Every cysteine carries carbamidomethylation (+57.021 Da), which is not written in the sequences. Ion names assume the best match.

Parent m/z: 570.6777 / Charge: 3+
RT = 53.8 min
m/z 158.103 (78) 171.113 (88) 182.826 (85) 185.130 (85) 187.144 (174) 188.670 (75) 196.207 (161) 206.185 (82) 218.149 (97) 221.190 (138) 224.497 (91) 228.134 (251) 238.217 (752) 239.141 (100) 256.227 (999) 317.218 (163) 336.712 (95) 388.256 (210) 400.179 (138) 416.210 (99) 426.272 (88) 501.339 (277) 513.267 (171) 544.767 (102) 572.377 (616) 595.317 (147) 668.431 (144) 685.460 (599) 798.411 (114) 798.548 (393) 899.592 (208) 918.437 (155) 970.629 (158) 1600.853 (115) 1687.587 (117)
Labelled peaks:
- 317.218: y(3)
- 388.256: y(4)
- 501.339: y(5)
- 572.377: y(6)
- 685.460: y(7)
- 798.548: y(8)
- 899.592: y(9)
- 970.629: y(10)
- 228.134: b(2)
- 513.267: b(5)
- 668.431: y(7)-NH3
- 171.113: GL internal
- 185.130: LA internal
Sequence: LNEGVVQATLLALAGLK - secure
Theoretical neutral mass: 1709.0087 Da
Error: +1.5 ppm
Intensity explained: 46%
Bond coverage: 10 of 16
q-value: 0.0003
Stretches of unproven order: L1-N2, E3-V5, V6-Q7, G15-K17

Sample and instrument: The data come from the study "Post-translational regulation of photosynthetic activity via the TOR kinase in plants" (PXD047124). Sample: Nicotiana benthamiana. Experimental condition: material: leaf; treatment: biotin labelling; time: 30 min; extract: streptavidin enrichment of biotinylated proteins. Protein cleavage by trypsin. Tandem mass spectra were obtained on Q Exactive by means of HCD fragmentation.